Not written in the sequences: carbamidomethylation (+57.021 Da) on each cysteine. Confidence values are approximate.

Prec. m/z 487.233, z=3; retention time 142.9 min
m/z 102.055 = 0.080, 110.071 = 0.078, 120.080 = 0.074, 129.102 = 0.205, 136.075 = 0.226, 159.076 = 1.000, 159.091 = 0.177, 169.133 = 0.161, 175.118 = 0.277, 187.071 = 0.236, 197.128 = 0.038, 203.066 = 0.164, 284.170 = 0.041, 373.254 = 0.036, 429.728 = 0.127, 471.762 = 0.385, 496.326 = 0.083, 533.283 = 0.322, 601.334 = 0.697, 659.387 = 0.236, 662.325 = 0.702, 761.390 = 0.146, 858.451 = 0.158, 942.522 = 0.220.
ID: DASDEPWYVLHK [0.90]
PTMs: none; Molecular formula: C67H94N16O21; Calculated monoisotopic mass: 1458.6779 Da; Bond coverage: 5 of 11; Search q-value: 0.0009; Source protein: tRNA-specific 2-thiouridylase MnmA (mnmA, Q88FR9); Location: 258-269; Observed mass: 1458.677 Da; Order taken from the database: D1-A2, S3-E5, P6-W7, V9-L10, H11-K12
Marked peaks:
y2 +HK 284.170
y4 +VL 496.326
y5 +Y 659.387
y7 +PW 942.522
y7^2+ 471.762
b2 +DA 187.071
y1-18 129.102
a2 159.076
int(SD) 203.066
imm(E) 102.055
imm(H) 110.071
imm(Y) 136.075
imm(W) 159.091
Probably co-isolated: KLDMIPVECVVR/3 at m/z 486.93, with y1 175.118, y3 373.254, y4 533.283, b5 601.334, y5 662.325, y7 858.451

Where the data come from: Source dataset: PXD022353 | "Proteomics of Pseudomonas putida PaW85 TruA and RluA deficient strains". Sample: Pseudomonas putida KT2440. The sample: strain: PaW85 (KT2440 isogenic); material: whole cells; genotype: rluA deletion; medium: M9 glucose + casamino acids; time: mid-log phase. The enzyme used for digestion was trypsin. Instrument = LTQ Orbitrap XL.